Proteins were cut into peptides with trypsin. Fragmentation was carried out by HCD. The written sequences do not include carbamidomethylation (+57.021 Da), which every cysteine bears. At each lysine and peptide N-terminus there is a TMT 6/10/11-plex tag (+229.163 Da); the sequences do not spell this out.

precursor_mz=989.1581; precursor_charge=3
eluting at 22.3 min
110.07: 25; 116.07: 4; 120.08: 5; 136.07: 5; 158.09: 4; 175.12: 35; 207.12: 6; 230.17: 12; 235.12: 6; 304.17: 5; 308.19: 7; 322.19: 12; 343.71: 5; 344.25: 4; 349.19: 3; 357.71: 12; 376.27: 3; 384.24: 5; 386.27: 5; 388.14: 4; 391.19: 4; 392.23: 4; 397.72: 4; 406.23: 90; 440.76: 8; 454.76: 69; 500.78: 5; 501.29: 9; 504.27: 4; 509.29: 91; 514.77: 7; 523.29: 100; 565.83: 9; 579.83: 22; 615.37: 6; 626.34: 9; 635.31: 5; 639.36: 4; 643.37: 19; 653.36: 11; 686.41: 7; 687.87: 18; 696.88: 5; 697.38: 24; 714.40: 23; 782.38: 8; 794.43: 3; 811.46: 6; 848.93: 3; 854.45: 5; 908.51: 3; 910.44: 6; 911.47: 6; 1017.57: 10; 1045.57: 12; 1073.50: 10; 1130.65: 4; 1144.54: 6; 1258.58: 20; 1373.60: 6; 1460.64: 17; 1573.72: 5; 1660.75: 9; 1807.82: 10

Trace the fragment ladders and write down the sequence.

The precursor at m/z 989.1581, charge 3+, has a neutral mass of 2964.452 Da.

y fragments, read from the C-terminus, starting with one water and one proton (19.018):
y1 175.12: +156.10 = R
y3 391.19: +216.07 = perhaps D + T, or E + S (order unknown)
y4 504.27: +113.08 = L/I
y5 635.31: +131.04 = M
y6 782.38: +147.07 = F
y7 910.44: +128.06 = Q
y8 1073.50: +163.06 = Y
y9 1144.54: +71.04 = A
y10 1258.58: +114.04 = N
y11 1373.60: +115.02 = D
y12 1460.64: +87.04 = S
y13 1573.72: +113.08 = L/I
y14 1660.75: +87.03 = S
y15 1807.82: +147.07 = F
Beyond the last y ion, up to the whole peptide (MH+): 1157.64 = a gap, left open

b ions, from the N-terminus, starting at a proton (1.007):
b1 386.27: +385.26 = R with the terminal +229.16
b3 643.37: +257.10 = perhaps A + W, or C(+57.02) + P, or E + Q (order unknown)
b4 714.40: +71.03 = A
b5 811.46: +97.06 = P
b6 908.51: +97.05 = P
b7 1045.57: +137.06 = H

From b 1045.57, y 1807.82 and the neutral mass: 113.08 = L/I

That gives R{257.10}APPHLFSLSDNAYQFML{216.07}R; these steps do not settle the rest. Leu and Ile weigh the same, so both are written L.

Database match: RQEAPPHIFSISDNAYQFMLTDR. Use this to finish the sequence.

257.10: QE, 257.101 by calculation
216.07: TD, 216.075 by calculation
Calculated mass 2964.476 Da; observed 2964.452 Da.

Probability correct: 0.99
Labelled peaks:
  523.29 b7++
  406.23 b5++
  454.76 b6++
  175.12 y1
  110.07 Imm-H
  697.38 b4-NH3
  714.40 b4
  579.83 b8++
  1258.58 y10
  643.37 b3
  687.87 b10-H2O++
  1460.64 y12
  322.19 b3++
  1045.57 b7
  357.71 b4++
  230.17 intact tag
  653.36 b9++
  1017.57 a7
  1073.50 y8
  1807.82 y15
  626.34 b3-NH3
  1660.75 y14
  782.38 y6
  686.41 a4
  514.77 b7-NH3++
  1144.54 y9
  910.44 y7
  235.12 internal-PH
  615.37 a3
  207.12 internal-PH-CO
  1373.60 y11
  911.47 b14++
  811.46 b5
  635.31 y5
  696.88 b10++
  120.08 Imm-F
  386.27 b1
  136.07 Imm-Y
  1573.72 y13
  854.45 b13++
  397.72 b5-NH3++
  158.09 y1-NH3
  504.27 y4
  391.19 y3
  388.14 internal-SDNA
  794.43 b5-NH3
  349.19 b4-NH3++
  908.51 b6